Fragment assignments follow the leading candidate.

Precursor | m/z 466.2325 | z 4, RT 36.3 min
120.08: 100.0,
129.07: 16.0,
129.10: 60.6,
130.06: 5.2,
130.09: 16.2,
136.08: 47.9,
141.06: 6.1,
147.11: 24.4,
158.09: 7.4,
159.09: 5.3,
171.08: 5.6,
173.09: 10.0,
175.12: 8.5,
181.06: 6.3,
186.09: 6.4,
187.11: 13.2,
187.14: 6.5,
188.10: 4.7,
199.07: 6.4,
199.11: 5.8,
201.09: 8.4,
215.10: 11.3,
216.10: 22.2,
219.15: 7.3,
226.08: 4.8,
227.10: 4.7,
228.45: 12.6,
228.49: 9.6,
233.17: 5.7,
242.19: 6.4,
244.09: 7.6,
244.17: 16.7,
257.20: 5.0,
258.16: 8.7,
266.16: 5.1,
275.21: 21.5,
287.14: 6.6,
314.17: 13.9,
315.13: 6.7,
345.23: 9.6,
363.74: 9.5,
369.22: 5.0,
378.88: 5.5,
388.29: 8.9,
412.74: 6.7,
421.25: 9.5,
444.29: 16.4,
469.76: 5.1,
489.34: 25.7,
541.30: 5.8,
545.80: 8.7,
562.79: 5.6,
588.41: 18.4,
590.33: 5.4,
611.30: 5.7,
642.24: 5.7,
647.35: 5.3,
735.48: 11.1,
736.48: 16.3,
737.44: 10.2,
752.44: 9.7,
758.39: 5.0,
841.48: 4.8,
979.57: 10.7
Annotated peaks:
Imm-F: 120.08
y(1)-H2O: 129.10
y(1)-NH3: 130.09
Imm-Y: 136.08
y(1): 147.11
a(2): 187.11
b(2): 215.10
b(3): 314.17
y(6)^2: 369.22
y(7)^2: 412.74
y(8)^2: 469.76
y(4): 541.30
y(10)^2: 562.79
y(11)-NH3^2: 611.30
y(6): 737.44
Top candidate: VDVFYNGENSPVHKEK, 0.98
Precursor mass error: +0.1 ppm
Matched intensity: 43%
Source protein: Mitochondrial translation release factor in rescue (MTRFR, Q9H3J6)
Probable second peptide in the scan: TNAENEFVTIKK [z=3] - b(2) 216.10, y(2) 275.21, b(3) 287.14, y(3) 388.29, y(4) 489.34, y(5) 588.41, y(6) 735.48

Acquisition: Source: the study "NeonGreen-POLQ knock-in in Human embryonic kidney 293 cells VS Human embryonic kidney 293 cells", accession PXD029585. Taxon: Homo sapiens. Recorded for this sample: strain: HEK-293T; material: nuclear extract; extract: mNeonGreen-Trap immunoprecipitation. The sample was digested using trypsin. Fragment spectra were generated by HCD and measured on Orbitrap Exploris 480.